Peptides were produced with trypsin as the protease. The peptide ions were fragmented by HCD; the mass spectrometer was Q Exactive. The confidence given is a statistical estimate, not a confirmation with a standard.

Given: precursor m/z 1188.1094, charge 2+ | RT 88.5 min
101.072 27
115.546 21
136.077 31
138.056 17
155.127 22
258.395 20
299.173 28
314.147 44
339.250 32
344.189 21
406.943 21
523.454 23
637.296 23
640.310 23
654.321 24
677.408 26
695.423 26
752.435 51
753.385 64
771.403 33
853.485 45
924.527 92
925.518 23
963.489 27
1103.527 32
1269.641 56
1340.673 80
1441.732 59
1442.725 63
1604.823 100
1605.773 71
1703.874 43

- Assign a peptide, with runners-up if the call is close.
  IGQGASGTVYTAMDVATGQEVAIK[+8.0142]
Estimated confidence: confident

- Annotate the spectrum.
  155.13 y1+ | 339.25 y3+ | 695.42 y6+ | 752.44 y7+ | 853.49 y8+ | 924.53 y9+ | 1269.64 y12+ | 1340.67 y13+ | 1441.73 y14+ | 1604.82 y15+ | 1703.87 y16+ | 299.17 b3+ | 771.40 b9+ | 677.41 y6-H2O+ | 654.32 b8-H2O+ | 753.39 b9-H2O+ | 1605.77 b17-H2O+ | 314.15 internal GQGA | 101.07 Q immonium | 136.08 Y immonium | 1442.73 y14+ iso1

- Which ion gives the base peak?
  The peak at m/z 1604.823 is assigned to y15+, which represents the last 15 residues (YTAMDVATGQEVAIK), charge 1+.

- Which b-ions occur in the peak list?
  b3 and b9.

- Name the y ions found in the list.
  y1, y3, y6, y7, y8, y9, y12, y13, y14, y15 and y16.